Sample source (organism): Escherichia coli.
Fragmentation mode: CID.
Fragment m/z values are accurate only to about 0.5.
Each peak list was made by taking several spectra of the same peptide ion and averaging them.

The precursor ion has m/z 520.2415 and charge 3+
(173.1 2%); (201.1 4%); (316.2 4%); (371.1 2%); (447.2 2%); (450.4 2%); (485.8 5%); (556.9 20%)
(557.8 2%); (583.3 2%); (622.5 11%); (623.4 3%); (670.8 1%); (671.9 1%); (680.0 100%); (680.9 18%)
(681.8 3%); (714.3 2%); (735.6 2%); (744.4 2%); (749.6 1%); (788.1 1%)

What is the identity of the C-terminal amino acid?
R = arginine.

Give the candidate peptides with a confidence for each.
AEDMAAANAMASHLR - very strong, 99%

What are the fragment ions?
a2	173.1
b2	201.1
b3	316.2
b4	447.2
y9(2+)	485.8
y11(2+)	556.9
y5	583.3
y12(2+)	622.5
y13(2+)	680.0
y14(2+)	744.4

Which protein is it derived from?
Cysteine--tRNA ligase (cysS, P21888), residues 371 to 385.

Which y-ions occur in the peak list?
y5, y9, y11, y12, y13 and y14.

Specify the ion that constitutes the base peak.
Assignment for m/z 680.0: y13(2+), i.e. the last 13 residues (DMAAANAMASHLR), charge 2+.

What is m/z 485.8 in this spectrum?
mz=485.8; ion=y9(2+); description=the last 9 residues (ANAMASHLR), charge 2+